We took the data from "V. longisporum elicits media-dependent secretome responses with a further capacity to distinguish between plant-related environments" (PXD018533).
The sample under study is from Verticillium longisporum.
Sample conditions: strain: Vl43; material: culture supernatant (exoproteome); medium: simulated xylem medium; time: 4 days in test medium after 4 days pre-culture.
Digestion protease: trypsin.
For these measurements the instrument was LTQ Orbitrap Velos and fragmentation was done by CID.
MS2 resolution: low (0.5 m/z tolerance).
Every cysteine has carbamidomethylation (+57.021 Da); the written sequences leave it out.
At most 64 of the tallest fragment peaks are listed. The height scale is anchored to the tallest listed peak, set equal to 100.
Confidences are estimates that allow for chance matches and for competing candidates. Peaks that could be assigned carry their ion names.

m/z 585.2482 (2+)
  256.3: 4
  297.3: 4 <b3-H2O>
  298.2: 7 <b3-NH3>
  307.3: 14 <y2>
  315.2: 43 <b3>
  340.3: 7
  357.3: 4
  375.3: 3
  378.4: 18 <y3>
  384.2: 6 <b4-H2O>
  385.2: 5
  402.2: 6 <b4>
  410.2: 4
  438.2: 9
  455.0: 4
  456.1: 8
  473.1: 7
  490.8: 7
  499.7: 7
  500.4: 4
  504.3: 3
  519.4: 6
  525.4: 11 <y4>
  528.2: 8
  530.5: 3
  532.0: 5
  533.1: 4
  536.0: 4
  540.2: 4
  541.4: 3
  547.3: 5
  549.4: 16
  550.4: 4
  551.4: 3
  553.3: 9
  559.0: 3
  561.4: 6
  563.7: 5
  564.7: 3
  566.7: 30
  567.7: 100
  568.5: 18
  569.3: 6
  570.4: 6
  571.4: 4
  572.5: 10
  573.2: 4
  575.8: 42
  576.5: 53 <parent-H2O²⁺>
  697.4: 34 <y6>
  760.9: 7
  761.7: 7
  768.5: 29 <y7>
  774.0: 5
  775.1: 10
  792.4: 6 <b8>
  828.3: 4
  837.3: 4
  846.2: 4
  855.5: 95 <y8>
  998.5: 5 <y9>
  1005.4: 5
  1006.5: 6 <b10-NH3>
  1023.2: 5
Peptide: NGE[+14.0157]SADGFACK
Reliability: 90%
Alternatives: none
Theoretical neutral mass: 1168.4819 Da | Error: -0.0 ppm | Intensity explained: 43% | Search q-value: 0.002 | Neutral mass: 1168.482 Da